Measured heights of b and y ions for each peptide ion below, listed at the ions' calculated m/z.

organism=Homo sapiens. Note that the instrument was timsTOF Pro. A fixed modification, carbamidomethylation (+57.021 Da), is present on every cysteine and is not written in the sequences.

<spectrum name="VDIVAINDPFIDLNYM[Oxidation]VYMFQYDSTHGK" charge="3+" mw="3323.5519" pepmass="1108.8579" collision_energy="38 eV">
<peaks>
  <ion moz="215.103" i="0.25" annotation="b2+"/>
  <ion moz="328.187" i="0.65" annotation="b3+"/>
  <ion moz="341.193" i="0.15" annotation="y3+"/>
  <ion moz="427.255" i="0.64" annotation="b4+"/>
  <ion moz="468.215" i="0.18" annotation="y8++"/>
  <ion moz="498.292" i="1.00" annotation="b5+"/>
  <ion moz="529.273" i="0.13" annotation="y5+"/>
  <ion moz="541.749" i="0.24" annotation="y9++"/>
  <ion moz="607.269" i="0.15" annotation="y10++"/>
  <ion moz="611.376" i="0.56" annotation="b6+"/>
  <ion moz="644.300" i="0.18" annotation="y6+"/>
  <ion moz="688.801" i="0.19" annotation="y11++"/>
  <ion moz="725.419" i="0.50" annotation="b7+"/>
  <ion moz="738.335" i="0.20" annotation="y12++"/>
  <ion moz="807.363" i="0.17" annotation="y7+"/>
  <ion moz="811.853" i="0.32" annotation="y13++"/>
  <ion moz="840.446" i="0.10" annotation="b8+"/>
  <ion moz="935.422" i="0.10" annotation="y8+"/>
  <ion moz="937.499" i="0.17" annotation="b9+"/>
  <ion moz="950.406" i="0.14" annotation="y15++"/>
  <ion moz="1006.948" i="0.20" annotation="y16++"/>
  <ion moz="1064.461" i="0.13" annotation="y17++"/>
  <ion moz="1082.490" i="0.17" annotation="y9+"/>
  <ion moz="1084.567" i="0.09" annotation="b10+"/>
  <ion moz="1121.003" i="0.29" annotation="y18++"/>
  <ion moz="1197.651" i="0.34" annotation="b11+"/>
  <ion moz="1213.531" i="0.19" annotation="y10+"/>
  <ion moz="1243.064" i="0.16" annotation="y20++"/>
  <ion moz="1300.577" i="0.17" annotation="y21++"/>
  <ion moz="1357.599" i="0.11" annotation="y22++"/>
  <ion moz="1376.594" i="0.16" annotation="y11+"/>
  <ion moz="1414.141" i="0.26" annotation="y23++"/>
  <ion moz="1449.659" i="0.18" annotation="y24++"/>
  <ion moz="1499.193" i="0.27" annotation="y25++"/>
  <ion moz="1539.805" i="0.13" annotation="b14+"/>
  <ion moz="1622.698" i="0.06" annotation="y13+"/>
</peaks>
</spectrum>

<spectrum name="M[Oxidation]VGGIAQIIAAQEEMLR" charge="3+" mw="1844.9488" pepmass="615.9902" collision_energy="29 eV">
<peaks>
  <ion moz="288.203" i="0.56" annotation="y2+"/>
  <ion moz="474.234" i="0.59" annotation="y8++"/>
  <ion moz="530.776" i="0.85" annotation="y9++"/>
  <ion moz="545.275" i="0.64" annotation="b6+"/>
  <ion moz="548.286" i="0.60" annotation="y4+"/>
  <ion moz="587.318" i="0.76" annotation="y10++"/>
  <ion moz="673.334" i="0.97" annotation="b7+"/>
  <ion moz="677.329" i="0.51" annotation="y5+"/>
  <ion moz="786.418" i="1.00" annotation="b8+"/>
  <ion moz="805.387" i="0.46" annotation="y6+"/>
  <ion moz="876.424" i="0.37" annotation="y7+"/>
  <ion moz="947.461" i="0.31" annotation="y8+"/>
  <ion moz="1060.546" i="0.89" annotation="y9+"/>
</peaks>
</spectrum>

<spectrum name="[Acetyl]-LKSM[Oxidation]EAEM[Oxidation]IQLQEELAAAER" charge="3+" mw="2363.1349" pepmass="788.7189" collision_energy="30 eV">
<peaks>
  <ion moz="375.199" i="0.58" annotation="y3+"/>
  <ion moz="446.236" i="0.89" annotation="y4+"/>
  <ion moz="508.754" i="0.77" annotation="y9++"/>
  <ion moz="517.273" i="0.58" annotation="y5+"/>
  <ion moz="518.264" i="0.46" annotation="b4+"/>
  <ion moz="565.296" i="0.81" annotation="y10++"/>
  <ion moz="630.357" i="0.67" annotation="y6+"/>
  <ion moz="674.828" i="0.09" annotation="b11++"/>
  <ion moz="685.867" i="0.98" annotation="y12++"/>
  <ion moz="759.400" i="1.00" annotation="y7+"/>
  <ion moz="888.442" i="0.82" annotation="y8+"/>
  <ion moz="959.960" i="0.36" annotation="b16++"/>
  <ion moz="994.422" i="0.34" annotation="b8+"/>
  <ion moz="1016.501" i="0.45" annotation="y9+"/>
  <ion moz="1129.585" i="0.47" annotation="y10+"/>
  <ion moz="1235.565" i="0.63" annotation="b10+"/>
</peaks>
</spectrum>

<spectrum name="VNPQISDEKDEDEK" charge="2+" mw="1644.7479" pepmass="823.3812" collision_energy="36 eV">
<peaks>
  <ion moz="276.155" i="0.76" annotation="y2+"/>
  <ion moz="439.230" i="1.00" annotation="b4+"/>
  <ion moz="520.225" i="0.47" annotation="y4+"/>
  <ion moz="552.314" i="0.20" annotation="b5+"/>
  <ion moz="635.252" i="0.75" annotation="y5+"/>
  <ion moz="1007.416" i="0.51" annotation="y8+"/>
  <ion moz="1011.511" i="0.54" annotation="b9+"/>
  <ion moz="1094.448" i="0.35" annotation="y9+"/>
  <ion moz="1207.532" i="0.33" annotation="y10+"/>
  <ion moz="1335.591" i="0.74" annotation="y11+"/>
  <ion moz="1370.607" i="0.44" annotation="b12+"/>
</peaks>
</spectrum>

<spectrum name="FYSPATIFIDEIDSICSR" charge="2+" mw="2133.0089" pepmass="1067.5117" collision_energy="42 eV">
<peaks>
  <ion moz="311.139" i="0.76" annotation="b2+"/>
  <ion moz="398.171" i="0.68" annotation="b3+"/>
  <ion moz="422.182" i="0.98" annotation="y3+"/>
  <ion moz="566.261" i="0.10" annotation="b5+"/>
  <ion moz="622.298" i="0.72" annotation="y5+"/>
  <ion moz="667.309" i="0.95" annotation="b6+"/>
  <ion moz="737.325" i="1.00" annotation="y6+"/>
  <ion moz="780.393" i="0.76" annotation="b7+"/>
  <ion moz="927.461" i="0.91" annotation="b8+"/>
  <ion moz="979.451" i="0.54" annotation="y8+"/>
  <ion moz="1040.545" i="0.22" annotation="b9+"/>
  <ion moz="1207.562" i="0.64" annotation="y10+"/>
  <ion moz="1354.631" i="0.52" annotation="y11+"/>
</peaks>
</spectrum>

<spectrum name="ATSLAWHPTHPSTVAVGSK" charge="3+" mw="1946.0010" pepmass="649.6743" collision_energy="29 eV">
<peaks>
  <ion moz="260.124" i="0.49" annotation="b3+"/>
  <ion moz="291.166" i="0.49" annotation="y3+"/>
  <ion moz="373.208" i="0.29" annotation="b4+"/>
  <ion moz="390.235" i="0.27" annotation="y4+"/>
  <ion moz="423.240" i="0.69" annotation="y9++"/>
  <ion moz="444.245" i="0.47" annotation="b5+"/>
  <ion moz="461.272" i="0.30" annotation="y5+"/>
  <ion moz="491.769" i="0.37" annotation="y10++"/>
  <ion moz="551.775" i="0.40" annotation="b10++"/>
  <ion moz="560.340" i="0.20" annotation="y6+"/>
  <ion moz="590.820" i="0.56" annotation="y12++"/>
  <ion moz="600.301" i="0.23" annotation="b11++"/>
  <ion moz="630.325" i="0.44" annotation="b6+"/>
  <ion moz="643.817" i="0.08" annotation="b12++"/>
  <ion moz="659.349" i="0.35" annotation="y13++"/>
  <ion moz="661.388" i="0.29" annotation="y7+"/>
  <ion moz="694.341" i="1.00" annotation="b13++"/>
  <ion moz="743.875" i="0.37" annotation="b14++"/>
  <ion moz="748.420" i="0.17" annotation="y8+"/>
  <ion moz="752.389" i="0.37" annotation="y14++"/>
  <ion moz="767.383" i="0.04" annotation="b7+"/>
  <ion moz="779.394" i="0.40" annotation="b15++"/>
  <ion moz="787.907" i="0.44" annotation="y15++"/>
  <ion moz="828.928" i="0.49" annotation="b16++"/>
  <ion moz="844.449" i="0.36" annotation="y16++"/>
  <ion moz="845.473" i="0.31" annotation="y9+"/>
  <ion moz="864.436" i="0.29" annotation="b8+"/>
  <ion moz="887.965" i="0.83" annotation="y17++"/>
  <ion moz="900.955" i="0.27" annotation="b18++"/>
  <ion moz="938.489" i="0.30" annotation="y18++"/>
  <ion moz="965.484" i="0.33" annotation="b9+"/>
  <ion moz="1102.543" i="0.27" annotation="b10+"/>
  <ion moz="1180.632" i="0.18" annotation="y12+"/>
</peaks>
</spectrum>

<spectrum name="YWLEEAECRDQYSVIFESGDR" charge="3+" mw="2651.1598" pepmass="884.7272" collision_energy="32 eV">
<peaks>
  <ion moz="350.150" i="0.18" annotation="b2+"/>
  <ion moz="434.199" i="0.52" annotation="y4+"/>
  <ion moz="463.234" i="0.52" annotation="b3+"/>
  <ion moz="563.242" i="0.29" annotation="y5+"/>
  <ion moz="586.783" i="0.73" annotation="y10++"/>
  <ion moz="592.277" i="0.26" annotation="b4+"/>
  <ion moz="650.812" i="0.55" annotation="y11++"/>
  <ion moz="710.310" i="0.42" annotation="y6+"/>
  <ion moz="740.812" i="0.37" annotation="b11++"/>
  <ion moz="786.376" i="0.71" annotation="y13++"/>
  <ion moz="822.343" i="0.38" annotation="b12++"/>
  <ion moz="823.394" i="0.40" annotation="y7+"/>
  <ion moz="865.859" i="0.63" annotation="b13++"/>
  <ion moz="915.394" i="1.00" annotation="b14++"/>
  <ion moz="921.399" i="0.20" annotation="b7+"/>
  <ion moz="922.463" i="0.46" annotation="y8+"/>
  <ion moz="1009.495" i="0.19" annotation="y9+"/>
  <ion moz="1030.953" i="0.41" annotation="y17++"/>
  <ion moz="1109.991" i="0.24" annotation="b17++"/>
  <ion moz="1152.016" i="0.23" annotation="y19++"/>
  <ion moz="1153.507" i="0.20" annotation="b18++"/>
  <ion moz="1172.558" i="0.10" annotation="y10+"/>
  <ion moz="1480.616" i="0.04" annotation="b11+"/>
</peaks>
</spectrum>

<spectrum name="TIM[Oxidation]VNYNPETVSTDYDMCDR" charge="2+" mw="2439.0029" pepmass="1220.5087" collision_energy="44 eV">
<peaks>
  <ion moz="362.174" i="0.40" annotation="b3+"/>
  <ion moz="450.177" i="0.51" annotation="y3+"/>
  <ion moz="461.243" i="0.72" annotation="b4+"/>
  <ion moz="575.286" i="1.00" annotation="b5+"/>
  <ion moz="581.217" i="0.65" annotation="y4+"/>
  <ion moz="738.349" i="0.46" annotation="b6+"/>
  <ion moz="852.392" i="0.66" annotation="b7+"/>
  <ion moz="859.307" i="0.60" annotation="y6+"/>
  <ion moz="974.334" i="0.70" annotation="y7+"/>
  <ion moz="1075.382" i="0.60" annotation="y8+"/>
  <ion moz="1162.414" i="0.61" annotation="y9+"/>
  <ion moz="1179.535" i="0.51" annotation="b10+"/>
  <ion moz="1261.482" i="0.59" annotation="y10+"/>
  <ion moz="1362.530" i="0.90" annotation="y11+"/>
</peaks>
</spectrum>

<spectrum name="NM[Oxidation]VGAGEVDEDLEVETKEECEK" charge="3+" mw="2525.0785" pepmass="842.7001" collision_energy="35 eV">
<peaks>
  <ion moz="262.086" i="1.00" annotation="b2+"/>
  <ion moz="361.154" i="0.48" annotation="b3+"/>
  <ion moz="418.175" i="0.60" annotation="b4+"/>
  <ion moz="436.186" i="0.65" annotation="y3+"/>
  <ion moz="489.213" i="0.49" annotation="b5+"/>
  <ion moz="675.277" i="0.25" annotation="b7+"/>
  <ion moz="694.271" i="0.93" annotation="y5+"/>
  <ion moz="822.366" i="0.79" annotation="y6+"/>
  <ion moz="923.414" i="0.18" annotation="y7+"/>
  <ion moz="926.412" i="0.56" annotation="y15++"/>
  <ion moz="990.933" i="0.47" annotation="y16++"/>
  <ion moz="1045.957" i="0.39" annotation="b19++"/>
  <ion moz="1054.962" i="0.56" annotation="y18++"/>
  <ion moz="1083.473" i="0.46" annotation="y19++"/>
  <ion moz="1133.007" i="0.25" annotation="y20++"/>
  <ion moz="1151.525" i="0.38" annotation="y9+"/>
</peaks>
</spectrum>

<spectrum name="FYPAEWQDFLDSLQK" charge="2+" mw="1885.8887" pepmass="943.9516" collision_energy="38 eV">
<peaks>
  <ion moz="275.171" i="0.82" annotation="y2+"/>
  <ion moz="311.139" i="0.37" annotation="b2+"/>
  <ion moz="388.255" i="0.49" annotation="y3+"/>
  <ion moz="408.192" i="0.33" annotation="b3+"/>
  <ion moz="475.287" i="1.00" annotation="y4+"/>
  <ion moz="479.229" i="0.64" annotation="b4+"/>
  <ion moz="590.314" i="0.73" annotation="y5+"/>
  <ion moz="608.271" i="0.23" annotation="b5+"/>
  <ion moz="703.398" i="0.50" annotation="y6+"/>
  <ion moz="794.351" i="0.42" annotation="b6+"/>
  <ion moz="850.467" i="0.53" annotation="y7+"/>
  <ion moz="922.409" i="0.61" annotation="b7+"/>
  <ion moz="965.494" i="0.16" annotation="y8+"/>
  <ion moz="1037.436" i="0.39" annotation="b8+"/>
  <ion moz="1093.552" i="0.88" annotation="y9+"/>
  <ion moz="1279.632" i="0.18" annotation="y10+"/>
  <ion moz="1408.674" i="0.30" annotation="y11+"/>
  <ion moz="1576.764" i="0.44" annotation="y13+"/>
</peaks>
</spectrum>

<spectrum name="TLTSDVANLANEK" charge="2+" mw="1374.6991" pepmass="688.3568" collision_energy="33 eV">
<peaks>
  <ion moz="276.155" i="0.10" annotation="y2+"/>
  <ion moz="316.187" i="0.07" annotation="b3+"/>
  <ion moz="390.198" i="0.06" annotation="y3+"/>
  <ion moz="461.235" i="0.06" annotation="y4+"/>
  <ion moz="518.246" i="0.11" annotation="b5+"/>
  <ion moz="574.320" i="0.06" annotation="y5+"/>
  <ion moz="688.351" i="1.00" annotation="b7+"/>
  <ion moz="688.362" i="0.65" annotation="y6+"/>
  <ion moz="759.400" i="0.10" annotation="y7+"/>
  <ion moz="802.394" i="0.06" annotation="b8+"/>
  <ion moz="858.468" i="0.06" annotation="y8+"/>
  <ion moz="973.495" i="0.06" annotation="y9+"/>
  <ion moz="986.515" i="0.01" annotation="b10+"/>
  <ion moz="1060.527" i="0.05" annotation="y10+"/>
  <ion moz="1161.575" i="0.06" annotation="y11+"/>
</peaks>
</spectrum>